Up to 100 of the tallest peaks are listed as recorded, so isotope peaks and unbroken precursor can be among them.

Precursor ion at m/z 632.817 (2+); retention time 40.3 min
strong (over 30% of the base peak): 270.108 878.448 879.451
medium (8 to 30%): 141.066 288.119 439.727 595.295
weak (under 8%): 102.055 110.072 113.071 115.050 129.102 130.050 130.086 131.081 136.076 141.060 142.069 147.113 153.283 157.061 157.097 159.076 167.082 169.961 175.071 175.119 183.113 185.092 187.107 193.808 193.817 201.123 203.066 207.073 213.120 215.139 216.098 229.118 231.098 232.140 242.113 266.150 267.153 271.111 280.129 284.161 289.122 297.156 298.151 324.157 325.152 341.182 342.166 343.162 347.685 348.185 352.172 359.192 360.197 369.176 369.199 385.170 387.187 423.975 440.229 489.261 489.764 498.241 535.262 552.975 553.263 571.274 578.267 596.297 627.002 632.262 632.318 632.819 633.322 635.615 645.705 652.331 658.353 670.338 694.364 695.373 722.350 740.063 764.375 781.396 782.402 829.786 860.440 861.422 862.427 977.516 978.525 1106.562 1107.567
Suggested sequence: GTEVPSVPEHGR
Estimated confidence: very high, 99%
Formula: C53H85N17O19
Explained intensity: 92%
Protein's organism: Homo sapiens
Residues the ladder does not order: G1-T2
Fragment assignments: 102.055 -> imm E, 110.072 -> imm H, 131.081 -> a2+, 141.066 -> b2-H2O+, 142.069 -> b2-H2O+ isotope, 157.097 -> internal PS-CO, 159.076 -> b2+, 167.082 -> internal PS-H2O, 175.119 -> y1+, 185.092 -> internal PS, 187.107 -> internal SV, 201.123 -> internal EV-CO, 229.118 -> internal EV, 231.098 -> internal TE, 232.140 -> y2+, 266.150 -> internal VPS-H2O, 267.153 -> internal VPS-H2O isotope, 270.108 -> b3-H2O+, 271.111 -> b3-H2O+ isotope, 284.161 -> internal VPS, 288.119 -> b3+, 289.122 -> b3+ isotope, 347.685 -> y6++, 348.185 -> y6++ isotope, 352.172 -> y3-NH3+, 359.192 -> a4+, 360.197 -> a4+ isotope, 369.176 -> b4-H2O+, 369.199 -> y3+, 387.187 -> b4+, 439.727 -> y8++, 440.229 -> y8++ isotope, 489.261 -> y9++, 489.764 -> y9++ isotope, 498.241 -> y4+, 553.263 -> b6-H2O+, 571.274 -> b6+, 578.267 -> y5-NH3+, 595.295 -> y5+, 596.297 -> y5+ isotope, 632.819 -> precursor++, 652.331 -> b7-H2O+, 670.338 -> b7+, 694.364 -> y6+, 695.373 -> y6+ isotope, 764.375 -> y7-NH3+, 781.396 -> y7+, 782.402 -> y7+ isotope, 860.440 -> y8-H2O+, 861.422 -> y8-NH3+, 862.427 -> y8-NH3+ isotope, 878.448 -> y8+, 879.451 -> y8+ isotope, 977.516 -> y9+, 978.525 -> y9+ isotope, 1106.562 -> y10+, 1107.567 -> y10+ isotope

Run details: Organism of origin: Homo sapiens. For these spectra the fragmentation method was HCD.